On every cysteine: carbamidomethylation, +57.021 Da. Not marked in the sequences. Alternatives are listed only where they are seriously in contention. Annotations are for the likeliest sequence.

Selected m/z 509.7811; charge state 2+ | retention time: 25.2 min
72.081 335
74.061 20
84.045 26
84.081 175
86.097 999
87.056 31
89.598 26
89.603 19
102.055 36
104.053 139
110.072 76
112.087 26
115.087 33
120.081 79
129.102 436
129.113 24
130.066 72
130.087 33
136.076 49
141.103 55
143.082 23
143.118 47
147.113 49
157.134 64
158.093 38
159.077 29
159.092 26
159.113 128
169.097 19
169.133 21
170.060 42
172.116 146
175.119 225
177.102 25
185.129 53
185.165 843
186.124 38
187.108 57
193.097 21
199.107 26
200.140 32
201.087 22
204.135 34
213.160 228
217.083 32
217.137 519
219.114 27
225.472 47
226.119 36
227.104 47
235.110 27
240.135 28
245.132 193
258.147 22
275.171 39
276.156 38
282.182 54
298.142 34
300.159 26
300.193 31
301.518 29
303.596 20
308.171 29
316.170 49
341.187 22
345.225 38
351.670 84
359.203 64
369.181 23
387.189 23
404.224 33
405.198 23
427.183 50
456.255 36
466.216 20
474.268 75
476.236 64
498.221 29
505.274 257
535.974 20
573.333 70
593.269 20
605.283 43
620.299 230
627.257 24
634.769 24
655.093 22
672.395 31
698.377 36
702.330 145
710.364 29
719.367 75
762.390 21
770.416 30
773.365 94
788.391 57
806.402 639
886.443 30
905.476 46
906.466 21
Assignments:
| m/z | ion |
|---|---|
| 175.119 | y1 +R |
| 404.224 | y4 +SAA |
| 505.274 | y5 +T |
| 620.299 | y6 +D |
| 719.367 | y7 +V |
| 806.402 | y8 +S |
| 905.476 | y9 +V |
| 213.160 | b2 +IV |
| 300.193 | b3 +S |
| 158.093 | y1-NH3 |
| 351.670 | y7-NH3++ |
| 788.391 | y8-H2O |
| 282.182 | b3-H2O |
| 185.165 | a2 |
| 115.087 | internal AA-CO |
| 143.082 | internal AA |
| 159.077 | internal SA |
| 159.113 | internal VS-CO |
| 169.097 | internal VS-H2O |
| 187.108 | internal VS |
| 217.083 | internal DT |
| 72.081 | imm(V) |
| 74.061 | imm(T) |
| 86.097 | imm(L/I) |
| 112.087 | imm(R-NH3) |
| 129.113 | imm(R) |
Proposed peptide: IVSVDTSAAR [0.99]
Modified residues: none; Chemical formula: C42H75N13O16; Calculated monoisotopic mass: 1017.5455 Da; Intensity explained: 52%; Bond coverage: 7 of 9; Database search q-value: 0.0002; Neutral mass: 1017.548 Da; Order not fixed by the main ion series: S7-A9

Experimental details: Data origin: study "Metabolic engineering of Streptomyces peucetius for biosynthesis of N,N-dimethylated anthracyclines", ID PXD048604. Species: Streptomyces peucetius subsp. caesius. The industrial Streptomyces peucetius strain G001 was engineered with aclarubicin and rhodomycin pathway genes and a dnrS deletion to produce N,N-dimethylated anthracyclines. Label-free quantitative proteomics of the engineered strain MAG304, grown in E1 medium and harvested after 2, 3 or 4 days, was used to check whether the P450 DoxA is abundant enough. Enzyme: trypsin. Run on Q Exactive HF, fragmented with HCD.